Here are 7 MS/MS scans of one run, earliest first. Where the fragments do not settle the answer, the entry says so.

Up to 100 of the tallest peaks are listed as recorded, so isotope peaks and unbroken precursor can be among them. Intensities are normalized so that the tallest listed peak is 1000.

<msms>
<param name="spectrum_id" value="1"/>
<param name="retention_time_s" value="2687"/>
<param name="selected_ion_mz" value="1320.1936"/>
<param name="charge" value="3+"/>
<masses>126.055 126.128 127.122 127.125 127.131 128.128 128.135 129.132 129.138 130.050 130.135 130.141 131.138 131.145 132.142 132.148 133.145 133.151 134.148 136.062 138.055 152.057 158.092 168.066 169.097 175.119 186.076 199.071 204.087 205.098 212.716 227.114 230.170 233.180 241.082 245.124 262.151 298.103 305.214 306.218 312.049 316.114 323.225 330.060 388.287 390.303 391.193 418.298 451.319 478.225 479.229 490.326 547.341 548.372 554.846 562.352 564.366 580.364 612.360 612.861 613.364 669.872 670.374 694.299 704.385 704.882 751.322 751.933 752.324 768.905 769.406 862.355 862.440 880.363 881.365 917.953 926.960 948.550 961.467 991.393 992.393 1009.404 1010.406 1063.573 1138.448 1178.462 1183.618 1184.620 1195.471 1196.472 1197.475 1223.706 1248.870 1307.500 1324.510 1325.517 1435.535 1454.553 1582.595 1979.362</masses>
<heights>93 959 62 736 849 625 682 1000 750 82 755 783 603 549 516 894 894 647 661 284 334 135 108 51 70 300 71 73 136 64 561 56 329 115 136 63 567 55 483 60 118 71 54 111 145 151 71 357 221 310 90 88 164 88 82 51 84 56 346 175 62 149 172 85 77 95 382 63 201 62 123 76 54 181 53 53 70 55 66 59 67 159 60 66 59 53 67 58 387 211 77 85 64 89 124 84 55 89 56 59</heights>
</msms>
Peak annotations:
ion	m/z
y1+ +R	175.119
y2+ +S	262.151
y3+ +E	391.193
y4+ +S	478.225
y6+ +SE	694.299
y7+ +G	751.322
y8+ +E	880.363
y9+ +E	1009.404
y10+ +E	1138.448
y11+ +G	1195.471
y12+ +E	1324.510
y14+ +EE	1582.595
b1+ +[TMTpro]-I	418.298
b2+ +E	547.341
b3++ +K[TMTpro]	490.326
b4++ +E	554.846
b5+ +D	1223.706
b5++	612.360
b6++ +D	669.872
y1-NH3+	158.092
y2-NH3+	245.124
y8-H2O+	862.355
y9-H2O+	991.393
y13-H2O+	1435.535
b7-H3PO4++	704.385
b8-H3PO4++	768.905
a1+	390.303
internal EGE-H2O	298.103
internal EGE	316.114
internal EK[TMTpro]	562.352
intact tag	305.214
reporter ion	126.128
reporter ion	127.122
reporter ion	127.125
reporter ion	127.131
reporter ion	128.128
reporter ion	128.135
reporter ion	129.132
reporter ion	129.138
reporter ion	130.135
reporter ion	130.141
reporter ion	131.138
reporter ion	131.145
reporter ion	132.142
reporter ion	132.148
reporter ion	133.145
reporter ion	133.151
reporter ion	134.148
intact tag isotope	306.218
y4+ isotope	479.229
b5++ isotope	612.861
b5++ 2nd isotope	613.364
b6++ isotope	670.374
b7-H3PO4++ isotope	704.882
y7+ isotope	752.324
b8-H3PO4++ isotope	769.406
y8+ isotope	881.365
y9-H2O+ isotope	992.393
y9+ isotope	1010.406
y11+ isotope	1196.472
y11+ 2nd isotope	1197.475
y12+ isotope	1325.517
Putative IDs:
* [TMTpro]-IEK[TMTpro]EDDS[Phospho]EGEES[Phospho]EEEEEGEEEGSESESR at M+2, probability 99%
Mods: a TMTpro tag on the N-terminus, a TMTpro tag on K3, phosphorylation on S7 and phosphorylation on S12
Molecular formula: C138[13C]14H238N34[15N]4O80P2
Species: Mus musculus
Neutral mass: 3957.559 Da (M+2 peak)

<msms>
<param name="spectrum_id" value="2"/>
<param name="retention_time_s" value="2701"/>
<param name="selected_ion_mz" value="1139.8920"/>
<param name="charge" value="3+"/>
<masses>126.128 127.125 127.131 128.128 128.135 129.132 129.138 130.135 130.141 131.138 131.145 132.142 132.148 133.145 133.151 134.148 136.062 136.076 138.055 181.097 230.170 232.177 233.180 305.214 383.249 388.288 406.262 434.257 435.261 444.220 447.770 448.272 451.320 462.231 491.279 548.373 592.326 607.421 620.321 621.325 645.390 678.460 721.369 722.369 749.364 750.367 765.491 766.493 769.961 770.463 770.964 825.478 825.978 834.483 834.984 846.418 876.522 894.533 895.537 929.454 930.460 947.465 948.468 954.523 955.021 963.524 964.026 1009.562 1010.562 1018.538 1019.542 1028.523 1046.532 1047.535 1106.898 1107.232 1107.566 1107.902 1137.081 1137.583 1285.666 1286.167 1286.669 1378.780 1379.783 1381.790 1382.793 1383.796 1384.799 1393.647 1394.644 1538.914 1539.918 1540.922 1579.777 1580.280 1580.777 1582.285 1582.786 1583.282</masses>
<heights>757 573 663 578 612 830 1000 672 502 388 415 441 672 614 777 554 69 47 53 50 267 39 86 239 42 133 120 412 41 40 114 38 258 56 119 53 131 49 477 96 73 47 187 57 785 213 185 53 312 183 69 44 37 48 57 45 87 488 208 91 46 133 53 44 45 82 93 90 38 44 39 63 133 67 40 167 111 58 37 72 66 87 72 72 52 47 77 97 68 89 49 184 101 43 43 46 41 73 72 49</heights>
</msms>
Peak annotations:
ion	m/z
y1+ +K[TMTpro]	451.320
y2+ +R	607.421
y3+ +A	678.460
y11++	963.524
b1+ +[TMTpro]-E	434.257
b2+ +G	491.279
b3+ +E	620.321
b4+ +E	749.364
b5+ +P	846.418
b6+ +T	947.465
b7+ +V	1046.532
y11-H2O++	954.523
y14-H3PO4++	1137.081
y17-H3PO4++	1285.666
b6-H2O+	929.454
b7-H2O+	1028.523
b10-H3PO4+	1393.647
a1+	406.262
a3+	592.326
a4+	721.369
a7+	1018.538
parent-H3PO4+++	1106.898
internal PK[TMTpro]D	645.390
Imm-Y	136.076
intact tag	305.214
reporter ion	126.128
reporter ion	127.125
reporter ion	127.131
reporter ion	128.128
reporter ion	128.135
reporter ion	129.132
reporter ion	129.138
reporter ion	130.135
reporter ion	130.141
reporter ion	131.138
reporter ion	131.145
reporter ion	132.142
reporter ion	132.148
reporter ion	133.145
reporter ion	133.151
reporter ion	134.148
b1+ isotope	435.261
b3+ isotope	621.325
a4+ isotope	722.369
b4+ isotope	750.367
b6-H2O+ isotope	930.460
b6+ isotope	948.468
y11-H2O++ isotope	955.021
y11++ isotope	964.026
a7+ isotope	1019.542
b7+ isotope	1047.535
parent-H3PO4+++ isotope	1107.232
parent-H3PO4+++ 2nd isotope	1107.566
parent-H3PO4+++ 3rd isotope	1107.902
y14-H3PO4++ isotope	1137.583
y17-H3PO4++ isotope	1286.167
y17-H3PO4++ 2nd isotope	1286.669
b10-H3PO4+ isotope	1394.644
Putative IDs:
* [TMTpro]-EGEEPTVYS[Phospho]DDEEPK[TMTpro]DETARK[TMTpro] at M+1, probability 90%
* [TMTpro]-EGEEPTVYSDDEEPK[TMTpro]DET[Phospho]ARK[TMTpro] at M+1, probability 10%
Same sequence; the site is what is uncertain.
Mods: a TMTpro tag on the N-terminus, phosphorylation on S9, a TMTpro tag on K15 and a TMTpro tag on K21
Molecular formula: C124[13C]21H230N29[15N]6O56P
Species: Mus musculus
Neutral mass: 3416.654 Da (M+1 peak)

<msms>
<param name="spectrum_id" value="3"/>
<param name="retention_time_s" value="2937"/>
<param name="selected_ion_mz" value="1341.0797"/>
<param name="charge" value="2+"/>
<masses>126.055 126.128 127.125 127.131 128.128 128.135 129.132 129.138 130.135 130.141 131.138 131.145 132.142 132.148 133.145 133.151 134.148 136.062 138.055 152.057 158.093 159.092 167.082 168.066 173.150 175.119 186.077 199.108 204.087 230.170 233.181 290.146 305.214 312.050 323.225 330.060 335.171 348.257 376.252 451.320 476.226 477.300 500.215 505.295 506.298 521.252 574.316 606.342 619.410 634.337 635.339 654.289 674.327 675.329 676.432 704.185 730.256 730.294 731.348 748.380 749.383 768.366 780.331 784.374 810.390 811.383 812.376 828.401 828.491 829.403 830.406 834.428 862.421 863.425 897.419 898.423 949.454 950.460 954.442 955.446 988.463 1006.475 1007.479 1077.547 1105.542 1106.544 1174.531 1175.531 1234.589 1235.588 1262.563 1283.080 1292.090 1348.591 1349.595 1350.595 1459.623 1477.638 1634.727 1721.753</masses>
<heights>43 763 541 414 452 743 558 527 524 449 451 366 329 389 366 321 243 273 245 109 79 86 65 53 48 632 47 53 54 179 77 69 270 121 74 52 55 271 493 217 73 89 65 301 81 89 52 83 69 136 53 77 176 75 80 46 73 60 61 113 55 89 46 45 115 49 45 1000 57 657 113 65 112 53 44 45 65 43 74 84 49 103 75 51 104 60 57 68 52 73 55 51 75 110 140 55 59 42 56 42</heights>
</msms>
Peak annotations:
ion	m/z
y1+ +R	175.119
y2+ +D	290.146
y3+ +W	476.226
y5+ +PT	674.327
y6+ +G	731.348
y7+ +P	828.401
b1+ +[TMTpro]-A	376.252
b2+ +E	505.295
b3+ +E	634.337
b4+ +N	748.380
b5+ +N	862.421
b6+ +S	949.454
b7+ +G	1006.475
b8+ +V	1105.542
b9+ +E	1234.589
y1-NH3+	158.093
y7-H2O+	810.390
y8-H3PO4+	897.419
y9-H3PO4+	954.442
y11-H3PO4+	1174.531
y13-H3PO4+	1348.591
y14-H3PO4+	1477.638
b7-H2O+	988.463
a1+	348.257
a2+	477.300
a3+	606.342
a5+	834.428
a8+	1077.547
internal PT	199.108
internal PTWD	500.215
internal PGPTWD	654.289
Imm-W	159.092
intact tag	305.214
reporter ion	126.128
reporter ion	127.125
reporter ion	127.131
reporter ion	128.128
reporter ion	128.135
reporter ion	129.132
reporter ion	129.138
reporter ion	130.135
reporter ion	130.141
reporter ion	131.138
reporter ion	131.145
reporter ion	132.142
reporter ion	132.148
reporter ion	133.145
reporter ion	133.151
reporter ion	134.148
b2+ isotope	506.298
b3+ isotope	635.339
y5+ isotope	675.329
b4+ isotope	749.383
y7+ isotope	829.403
y7+ 2nd isotope	830.406
b5+ isotope	863.425
y8-H3PO4+ isotope	898.423
b6+ isotope	950.460
y9-H3PO4+ isotope	955.446
b7+ isotope	1007.479
b8+ isotope	1106.544
y11-H3PO4+ isotope	1175.531
b9+ isotope	1235.588
y13-H3PO4+ isotope	1349.595
y13-H3PO4+ 2nd isotope	1350.595
Putative IDs:
* [TMTpro]-AEENNSGVESSGYGS[Phospho]PGPTWDR at M+1, probability 99%
Mods: a TMTpro tag on the N-terminus and phosphorylation on S15
Molecular formula: C103[13C]7H164N29[15N]2O45P
Species: Mus musculus
Neutral mass: 2680.145 Da (M+1 peak)

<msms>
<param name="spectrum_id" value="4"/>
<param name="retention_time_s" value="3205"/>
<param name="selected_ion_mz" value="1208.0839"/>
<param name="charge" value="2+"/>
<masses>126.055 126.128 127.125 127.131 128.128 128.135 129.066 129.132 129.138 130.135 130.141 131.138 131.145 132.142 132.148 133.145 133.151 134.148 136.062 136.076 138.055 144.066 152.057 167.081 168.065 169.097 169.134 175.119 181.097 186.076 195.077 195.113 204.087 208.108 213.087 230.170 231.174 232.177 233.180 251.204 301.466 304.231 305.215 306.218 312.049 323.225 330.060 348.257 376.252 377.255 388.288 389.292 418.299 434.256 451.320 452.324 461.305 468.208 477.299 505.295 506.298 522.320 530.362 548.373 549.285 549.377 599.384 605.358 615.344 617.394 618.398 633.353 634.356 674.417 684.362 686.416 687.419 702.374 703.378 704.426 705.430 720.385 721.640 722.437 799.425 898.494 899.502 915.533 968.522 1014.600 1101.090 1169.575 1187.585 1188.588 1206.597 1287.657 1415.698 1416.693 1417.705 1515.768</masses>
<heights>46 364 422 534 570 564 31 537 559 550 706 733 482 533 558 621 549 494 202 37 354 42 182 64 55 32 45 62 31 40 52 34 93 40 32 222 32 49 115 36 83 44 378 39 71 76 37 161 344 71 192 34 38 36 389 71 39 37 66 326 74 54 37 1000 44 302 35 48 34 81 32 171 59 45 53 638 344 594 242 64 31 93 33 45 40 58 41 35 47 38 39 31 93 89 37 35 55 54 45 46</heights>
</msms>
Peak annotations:
ion	m/z
y1+ +K[TMTpro]	451.320
y2+ +P	548.373
b1+ +[TMTpro]-A	376.252
b2+ +E	505.295
b3+ +Q	633.353
y2-H2O+	530.362
y3-H3PO4+	617.394
y4-H3PO4+	704.426
b3-H2O+	615.344
b4-H3PO4+	702.374
b5-H3PO4+	799.425
b6-H3PO4+	898.494
b9-H3PO4+	1187.585
b11-H3PO4+	1415.698
a1+	348.257
a2+	477.299
a3+	605.358
intact tag	305.215
reporter ion	126.128
reporter ion	127.125
reporter ion	127.131
reporter ion	128.128
reporter ion	128.135
reporter ion	129.132
reporter ion	129.138
reporter ion	130.135
reporter ion	130.141
reporter ion	131.138
reporter ion	131.145
reporter ion	132.142
reporter ion	132.148
reporter ion	133.145
reporter ion	133.151
reporter ion	134.148
intact tag isotope	306.218
b1+ isotope	377.255
y1+ isotope	452.324
b2+ isotope	506.298
y2+ isotope	549.377
y3-H3PO4+ isotope	618.398
b3+ isotope	634.356
b4-H3PO4+ isotope	703.378
y4-H3PO4+ isotope	705.430
b6-H3PO4+ isotope	899.502
b9-H3PO4+ isotope	1188.588
b11-H3PO4+ isotope	1416.693
b11-H3PO4+ 2nd isotope	1417.705
Putative IDs:
* [TMTpro]-AEQS[Phospho]PVSSDVEVSS[Phospho]PK[TMTpro] at M+1, probability 50%
* [TMTpro]-AEQSPVS[Phospho]SDVEVSS[Phospho]PK[TMTpro] at M+1, probability 5%
* [TMTpro]-AEQSPVSS[Phospho]DVEVSS[Phospho]PK[TMTpro] at M+1, probability 5%
* something else, probability 40%
Same sequence; the site is what is uncertain.
Neutral mass: 2414.153 Da (M+1 peak)

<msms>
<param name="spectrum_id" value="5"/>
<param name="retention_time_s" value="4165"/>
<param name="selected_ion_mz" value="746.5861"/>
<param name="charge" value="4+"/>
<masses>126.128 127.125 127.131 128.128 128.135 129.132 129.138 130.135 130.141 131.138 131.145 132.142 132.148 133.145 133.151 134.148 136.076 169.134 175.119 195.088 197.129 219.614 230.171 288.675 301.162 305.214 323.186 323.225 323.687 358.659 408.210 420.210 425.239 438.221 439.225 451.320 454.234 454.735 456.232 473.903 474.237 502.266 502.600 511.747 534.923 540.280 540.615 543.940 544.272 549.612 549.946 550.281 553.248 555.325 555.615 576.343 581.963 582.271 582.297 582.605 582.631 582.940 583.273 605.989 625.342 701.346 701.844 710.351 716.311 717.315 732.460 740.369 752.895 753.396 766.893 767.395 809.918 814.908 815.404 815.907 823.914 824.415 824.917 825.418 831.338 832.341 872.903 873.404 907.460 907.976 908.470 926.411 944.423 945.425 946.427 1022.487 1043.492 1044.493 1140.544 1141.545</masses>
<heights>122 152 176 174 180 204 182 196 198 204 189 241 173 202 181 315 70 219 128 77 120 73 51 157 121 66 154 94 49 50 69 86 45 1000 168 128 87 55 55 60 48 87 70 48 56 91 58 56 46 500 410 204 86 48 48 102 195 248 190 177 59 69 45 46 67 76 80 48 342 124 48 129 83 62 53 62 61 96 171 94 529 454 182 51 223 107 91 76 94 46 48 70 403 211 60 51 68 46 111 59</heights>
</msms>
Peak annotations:
ion	m/z
y1+ +R	175.119
b2+ +[TMTpro]-RD	576.343
b2++	288.675
b12++	872.903
b12+++	582.271
y3-H3PO4+	301.162
y4-H3PO4+	438.221
y4-H3PO4++	219.614
y5-H3PO4+	553.248
y6-H3PO4+	716.311
y6-H3PO4++	358.659
y7-H3PO4+	831.338
y8-H3PO4+	944.423
y9-H3PO4+	1043.492
y10-H3PO4+	1140.544
b3-H3PO4++	323.186
b5-H3PO4+	907.460
b5-H3PO4++	454.234
b6-H3PO4+	1022.487
b6-H3PO4++	511.747
b10-H3PO4++	710.351
b11-H3PO4++	766.893
b12-H3PO4++	823.914
internal PV-CO	169.134
internal HG	195.088
internal PV	197.129
internal PVLD	425.239
Imm-Y	136.076
intact tag	305.214
reporter ion	126.128
reporter ion	127.125
reporter ion	127.131
reporter ion	128.128
reporter ion	128.135
reporter ion	129.132
reporter ion	129.138
reporter ion	130.135
reporter ion	130.141
reporter ion	131.138
reporter ion	131.145
reporter ion	132.142
reporter ion	132.148
reporter ion	133.145
reporter ion	133.151
reporter ion	134.148
b3-H3PO4++ isotope	323.687
y4-H3PO4+ isotope	439.225
b5-H3PO4++ isotope	454.735
b12+++ isotope	582.605
b12+++ 2nd isotope	582.940
b12+++ 3rd isotope	583.273
y6-H3PO4+ isotope	717.315
b11-H3PO4++ isotope	767.395
b12-H3PO4++ isotope	824.415
b12-H3PO4++ 2nd isotope	824.917
b12-H3PO4++ 3rd isotope	825.418
y7-H3PO4+ isotope	832.341
b12++ isotope	873.404
b5-H3PO4+ isotope	908.470
y8-H3PO4+ isotope	945.425
y8-H3PO4+ 2nd isotope	946.427
y9-H3PO4+ isotope	1044.493
y10-H3PO4+ isotope	1141.545
Putative IDs:
* [TMTpro]-RDS[Phospho]FDDRGPSLNPVLDYDHGS[Phospho]R at M+1, probability 85%
* something else, probability 15%
Mods: a TMTpro tag on the N-terminus, phosphorylation on S3 and phosphorylation on S21
Molecular formula: C114[13C]7H187N35[15N]2O47P2
Neutral mass: 2982.315 Da (M+1 peak)

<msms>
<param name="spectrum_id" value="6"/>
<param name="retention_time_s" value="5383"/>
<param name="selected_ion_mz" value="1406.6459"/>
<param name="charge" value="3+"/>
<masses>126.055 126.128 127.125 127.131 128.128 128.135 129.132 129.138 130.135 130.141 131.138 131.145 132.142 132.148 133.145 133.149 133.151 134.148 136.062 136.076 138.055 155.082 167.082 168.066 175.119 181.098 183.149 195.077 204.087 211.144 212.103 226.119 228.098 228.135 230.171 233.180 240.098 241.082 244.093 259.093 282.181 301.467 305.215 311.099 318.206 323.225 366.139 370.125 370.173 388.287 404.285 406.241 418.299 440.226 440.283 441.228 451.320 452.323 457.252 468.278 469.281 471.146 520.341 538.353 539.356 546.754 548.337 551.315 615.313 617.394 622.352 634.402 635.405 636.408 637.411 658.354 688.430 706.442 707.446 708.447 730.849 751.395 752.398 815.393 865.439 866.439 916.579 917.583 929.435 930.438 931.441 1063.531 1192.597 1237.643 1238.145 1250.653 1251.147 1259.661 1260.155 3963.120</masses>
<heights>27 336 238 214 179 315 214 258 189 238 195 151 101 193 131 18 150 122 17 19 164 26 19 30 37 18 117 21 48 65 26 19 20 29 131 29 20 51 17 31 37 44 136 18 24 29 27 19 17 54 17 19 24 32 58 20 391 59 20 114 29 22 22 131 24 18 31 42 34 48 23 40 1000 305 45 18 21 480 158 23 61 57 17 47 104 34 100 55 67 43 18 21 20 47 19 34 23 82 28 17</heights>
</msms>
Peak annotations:
ion	m/z
y1+ +K[TMTpro]	451.320
y2+ +S	538.353
y3+ +P	635.405
y3++	318.206
y4+ +A	706.442
y6+ +PI	916.579
b1+ +[TMTpro]-Y	468.278
b2+ +M[Oxidation]	615.313
b4+ +AE	815.393
b5+ +N	929.435
y2-H2O+	520.341
y3-H2O+	617.394
y4-H2O+	688.430
b2-CH4SO+	551.315
b3-CH4SO+	622.352
b4-CH4SO+	751.395
b5-CH4SO+	865.439
b7-CH4SO+	1063.531
a1+	440.283
a3+	658.354
internal PI-CO	183.149
internal PI	211.144
internal NP	212.103
internal VQ	228.135
internal EE-H2O	241.082
internal EN	244.093
internal EE	259.093
internal PIA	282.181
Imm-Y	136.076
intact tag	305.215
reporter ion	126.128
reporter ion	127.125
reporter ion	127.131
reporter ion	128.128
reporter ion	128.135
reporter ion	129.132
reporter ion	129.138
reporter ion	130.135
reporter ion	130.141
reporter ion	131.138
reporter ion	131.145
reporter ion	132.142
reporter ion	132.148
reporter ion	133.145
reporter ion	133.149
reporter ion	133.151
reporter ion	134.148
y1+ isotope	452.323
b1+ isotope	469.281
y2+ isotope	539.356
y3+ isotope	636.408
y3+ 2nd isotope	637.411
y4+ isotope	707.446
y4+ 2nd isotope	708.447
b4-CH4SO+ isotope	752.398
b5-CH4SO+ isotope	866.439
y6+ isotope	917.583
b5+ isotope	930.438
b5+ 2nd isotope	931.441
Putative IDs:
* [TMTpro]-YM[Oxidation]AENPTAGVVQEEEEDNLEYDS[Phospho]DGNPIAPSK[TMTpro] at M+2, probability 70%
* [TMTpro]-YM[Oxidation]AENPT[Phospho]AGVVQEEEEDNLEYDSDGNPIAPSK[TMTpro] at M+2, probability 10%
* [TMTpro]-YM[Oxidation]AENPTAGVVQEEEEDNLEY[Phospho]DSDGNPIAPSK[TMTpro] at M+2, probability 5%
Same sequence; the site is what is uncertain.
Species: Mus musculus
Neutral mass: 4216.916 Da (M+2 peak)

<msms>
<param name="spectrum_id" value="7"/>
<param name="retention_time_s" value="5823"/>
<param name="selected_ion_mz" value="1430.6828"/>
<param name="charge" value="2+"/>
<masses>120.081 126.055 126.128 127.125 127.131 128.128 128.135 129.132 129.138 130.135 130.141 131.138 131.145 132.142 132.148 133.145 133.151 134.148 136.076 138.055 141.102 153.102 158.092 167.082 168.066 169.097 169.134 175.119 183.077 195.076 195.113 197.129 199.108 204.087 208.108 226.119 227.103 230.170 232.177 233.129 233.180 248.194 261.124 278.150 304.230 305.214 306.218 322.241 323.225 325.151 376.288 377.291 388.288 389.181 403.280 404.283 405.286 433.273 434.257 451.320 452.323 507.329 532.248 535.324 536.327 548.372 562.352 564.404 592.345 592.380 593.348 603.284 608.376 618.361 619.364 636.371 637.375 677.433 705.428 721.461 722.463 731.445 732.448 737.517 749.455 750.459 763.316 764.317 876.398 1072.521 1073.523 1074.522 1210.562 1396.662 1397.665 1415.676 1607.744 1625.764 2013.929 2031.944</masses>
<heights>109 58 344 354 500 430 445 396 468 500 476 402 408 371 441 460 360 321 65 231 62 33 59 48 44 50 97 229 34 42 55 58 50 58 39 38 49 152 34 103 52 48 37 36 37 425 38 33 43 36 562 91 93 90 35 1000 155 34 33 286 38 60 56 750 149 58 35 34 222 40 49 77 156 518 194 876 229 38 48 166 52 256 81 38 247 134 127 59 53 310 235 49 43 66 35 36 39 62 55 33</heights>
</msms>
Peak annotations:
ion	m/z
y1+ +R	175.119
y5+	532.248
y6+ +A	603.284
y7+ +C[Carbamidomethyl]	763.316
y8+ +I	876.398
y10+ +PV	1072.521
b1+ +[TMTpro]-V	404.283
b2+ +M	535.324
b3+ +T	636.371
b4+ +I	749.455
y1-NH3+	158.092
y14-H3PO4+	1396.662
b3-H2O+	618.361
b4-H2O+	731.445
a1+	376.288
a2+	507.329
a3+	608.376
a4+	721.461
internal PA-CO	141.102
internal PA	169.097
internal PV-CO	169.134
internal PV	197.129
internal QP	226.119
internal PY-CO	233.129
internal PY	261.124
internal PYQ	389.181
Imm-Y	136.076
intact tag	305.214
reporter ion	126.128
reporter ion	127.125
reporter ion	127.131
reporter ion	128.128
reporter ion	128.135
reporter ion	129.132
reporter ion	129.138
reporter ion	130.135
reporter ion	130.141
reporter ion	131.138
reporter ion	131.145
reporter ion	132.142
reporter ion	132.148
reporter ion	133.145
reporter ion	133.151
reporter ion	134.148
intact tag isotope	306.218
a1+ isotope	377.291
b1+ isotope	405.286
b2+ isotope	536.327
b3-H2O+ isotope	619.364
b3+ isotope	637.375
a4+ isotope	722.463
b4-H2O+ isotope	732.448
b4+ isotope	750.459
y7+ isotope	764.317
y10+ isotope	1073.523
y10+ 2nd isotope	1074.522
y14-H3PO4+ isotope	1397.665
Putative IDs:
* [TMTpro]-VMTIPYQPMPASS[Phospho]PVIC[Carbamidomethyl]AGGQDR at M+1, probability 60%
* [TMTpro]-VMTIPY[Phospho]QPMPASSPVIC[Carbamidomethyl]AGGQDR at M+1, probability 25%
* [TMTpro]-VMTIPYQPMPAS[Phospho]SPVIC[Carbamidomethyl]AGGQDR at M+1, probability 10%
Same sequence; the site is what is uncertain.
Species: Mus musculus
Neutral mass: 2859.351 Da (M+1 peak)

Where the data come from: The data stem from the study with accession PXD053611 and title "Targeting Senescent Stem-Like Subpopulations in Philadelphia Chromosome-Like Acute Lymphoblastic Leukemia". This one is from Mus musculus. Cells were lysed, digested, desalted and labelled with TMT16, then pooled. The pool was separated by high-pH HPLC into 40 fractions concatenated to 20. Phosphopeptides were enriched with TiO2 and analysed on a Q Exactive HF. Sample details: run type: fraction series; material: leukemia cells from xenograft; health: CRLF2-rearranged Ph-like B-cell acute lymphoblastic leukemia; treatment: ruxolitinib in vivo; extract: TiO2 phosphopeptide enrichment; mixed channels: ruxolitinib 0, 3, 7, 28, 56 days in two xenograft models; fraction: 7. Digestion enzyme: trypsin. Acquired on Q Exactive HF with HCD.